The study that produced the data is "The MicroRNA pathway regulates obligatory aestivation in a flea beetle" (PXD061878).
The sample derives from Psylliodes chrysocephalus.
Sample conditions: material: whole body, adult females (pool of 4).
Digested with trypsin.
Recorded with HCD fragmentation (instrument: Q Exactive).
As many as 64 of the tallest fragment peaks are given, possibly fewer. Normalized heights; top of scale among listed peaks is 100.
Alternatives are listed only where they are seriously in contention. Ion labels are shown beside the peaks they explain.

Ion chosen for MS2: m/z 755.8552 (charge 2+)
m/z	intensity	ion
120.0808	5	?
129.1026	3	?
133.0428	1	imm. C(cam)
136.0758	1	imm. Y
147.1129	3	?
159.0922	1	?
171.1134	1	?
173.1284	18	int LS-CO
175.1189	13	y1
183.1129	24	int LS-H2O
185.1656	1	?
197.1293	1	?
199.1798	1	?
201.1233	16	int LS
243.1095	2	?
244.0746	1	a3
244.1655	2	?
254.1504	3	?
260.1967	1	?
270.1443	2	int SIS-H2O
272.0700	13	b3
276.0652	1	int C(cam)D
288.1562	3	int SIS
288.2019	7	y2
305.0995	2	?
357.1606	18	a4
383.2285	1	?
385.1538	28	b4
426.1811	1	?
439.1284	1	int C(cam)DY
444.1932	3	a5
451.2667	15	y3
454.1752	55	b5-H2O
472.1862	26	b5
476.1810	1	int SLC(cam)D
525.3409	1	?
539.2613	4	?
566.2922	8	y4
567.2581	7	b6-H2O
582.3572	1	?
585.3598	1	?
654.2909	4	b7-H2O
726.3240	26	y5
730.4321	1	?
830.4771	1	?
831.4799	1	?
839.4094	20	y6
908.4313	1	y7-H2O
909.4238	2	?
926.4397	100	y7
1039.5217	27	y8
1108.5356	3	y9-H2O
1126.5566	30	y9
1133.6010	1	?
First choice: C(pyrocam)GALSISLC(cam)DYLR (70%)
Observed mass: 1509.696 Da